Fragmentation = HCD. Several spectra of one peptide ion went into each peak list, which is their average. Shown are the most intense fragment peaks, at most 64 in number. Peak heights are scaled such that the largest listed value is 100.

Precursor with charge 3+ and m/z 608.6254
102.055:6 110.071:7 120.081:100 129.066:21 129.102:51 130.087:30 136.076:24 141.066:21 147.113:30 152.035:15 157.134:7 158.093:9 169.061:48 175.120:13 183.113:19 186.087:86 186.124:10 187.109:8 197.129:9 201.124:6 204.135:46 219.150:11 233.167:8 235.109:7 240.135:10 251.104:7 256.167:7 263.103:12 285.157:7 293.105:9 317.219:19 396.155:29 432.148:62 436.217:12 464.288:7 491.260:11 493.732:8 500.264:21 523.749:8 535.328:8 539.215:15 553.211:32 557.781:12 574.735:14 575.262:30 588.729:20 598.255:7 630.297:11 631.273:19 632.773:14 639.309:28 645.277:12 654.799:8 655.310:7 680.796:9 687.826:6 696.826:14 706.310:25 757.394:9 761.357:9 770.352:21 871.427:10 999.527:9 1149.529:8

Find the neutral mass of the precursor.
In daltons, 1822.854, from (m/z − 1.00728) × 3.

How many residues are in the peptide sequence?
Length: 16 residues.

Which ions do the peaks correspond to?
147.113 y1 +K
204.135 y2 +G
317.219 y3 +I
464.288 y4 +F
535.328 y5 +A
999.527 y9
500.264 y9(2+)
557.781 y10(2+) +D
639.309 y11(2+) +Y
696.826 y12(2+) +D
770.352 y13(2+) +F
186.087 b2 +GQ
285.157 b3 +V
129.102 y1-H2O
130.087 y1-NH3
186.124 y2-H2O
187.109 y2-NH3
491.260 y9-H2O(2+)
687.826 y12-H2O(2+)
761.357 y13-H2O(2+)
169.061 b2-NH3
158.093 a2
235.109 internal-FD-CO
256.167 internal-ALA
263.103 internal-FD
120.081 Imm-F
136.076 Imm-Y

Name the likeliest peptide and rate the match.
GQVFDYDLEALAFIGK plus a potassium ion in place of a proton (+37.956 Da), site not determined
Chance of being right: 0.99

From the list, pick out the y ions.
y1, y2, y3, y4, y5, y9, y10, y11, y12 and y13.

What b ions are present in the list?
b2 and b3.

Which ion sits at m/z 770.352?
m/z 770.352 is identified as y13(2+), representing the last 13 residues (FDYDLEALAFIGK), charge 2+.